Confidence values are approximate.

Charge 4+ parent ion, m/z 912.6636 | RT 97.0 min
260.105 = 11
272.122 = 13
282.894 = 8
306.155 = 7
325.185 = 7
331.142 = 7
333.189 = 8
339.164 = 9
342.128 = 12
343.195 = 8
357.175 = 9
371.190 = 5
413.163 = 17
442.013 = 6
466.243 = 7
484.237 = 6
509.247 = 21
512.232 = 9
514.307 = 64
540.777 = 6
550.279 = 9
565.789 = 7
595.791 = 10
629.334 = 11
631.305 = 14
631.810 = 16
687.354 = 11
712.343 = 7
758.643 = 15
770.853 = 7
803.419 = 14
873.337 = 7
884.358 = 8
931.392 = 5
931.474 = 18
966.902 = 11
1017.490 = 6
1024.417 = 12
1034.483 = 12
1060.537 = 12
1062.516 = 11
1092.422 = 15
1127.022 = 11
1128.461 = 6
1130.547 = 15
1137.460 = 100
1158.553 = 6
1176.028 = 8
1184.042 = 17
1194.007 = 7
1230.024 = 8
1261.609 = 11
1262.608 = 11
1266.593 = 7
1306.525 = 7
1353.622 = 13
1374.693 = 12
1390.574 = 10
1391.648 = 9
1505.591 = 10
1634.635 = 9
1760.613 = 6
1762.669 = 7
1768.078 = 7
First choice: MLPHAPGVQMQAIPEDAVQEDSGDEEEDDPNKR, probability 99%
Theoretical neutral mass: 3646.6152 Da
Precursor mass error: +2.8 ppm
Backbone bonds with an ion: 15 of 32
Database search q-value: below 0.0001
Source protein: Histone deacetylase 1 (HDAC1, A0A671WHX6)
Residues: 373-405
Measured neutral mass: 3646.625 Da
Order taken from the database: M1-A5, P6-V8, P14-E15, V18-Q19, S22-D28, P30-R33
Peaks accounted for: 514.307 (y4), 629.334 (y5 +D), 1390.574 (y12), 1505.591 (y13 +D), 1634.635 (y14 +E), 931.392 (y16²⁺ +VQ), 966.902 (y17²⁺ +A), 1024.417 (y18²⁺ +D), 1137.460 (y20²⁺ +PE), 758.643 (y20³⁺), 1194.007 (y21²⁺ +I), 550.279 (b5), 803.419 (b8 +PGV), 931.474 (b9 +Q), 466.243 (b9²⁺), 1062.516 (b10 +M), 595.791 (b11²⁺ +Q), 1261.609 (b12 +A), 631.305 (b12²⁺), 1374.693 (b13 +I), 873.337 (y15-NH3²⁺), 1128.461 (y20-H2O²⁺), 260.105 (QM internal), 306.155 (PHA internal), 325.185 (APGV internal), 331.142 (MQA internal), 339.164 (VQE-H2O internal), 342.128 (PED internal), 357.175 (VQE internal), 413.163 (PEDA internal), 512.232 (PEDAV internal), 631.810 (b12²⁺ M+1), 1262.608 (b12 M+1)

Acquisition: Biological source: Sparus aurata. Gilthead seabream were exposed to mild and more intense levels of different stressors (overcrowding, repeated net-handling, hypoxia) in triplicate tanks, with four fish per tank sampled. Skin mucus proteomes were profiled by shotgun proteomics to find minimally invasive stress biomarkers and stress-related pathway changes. Cleaved with trypsin. Recorded on Q Exactive.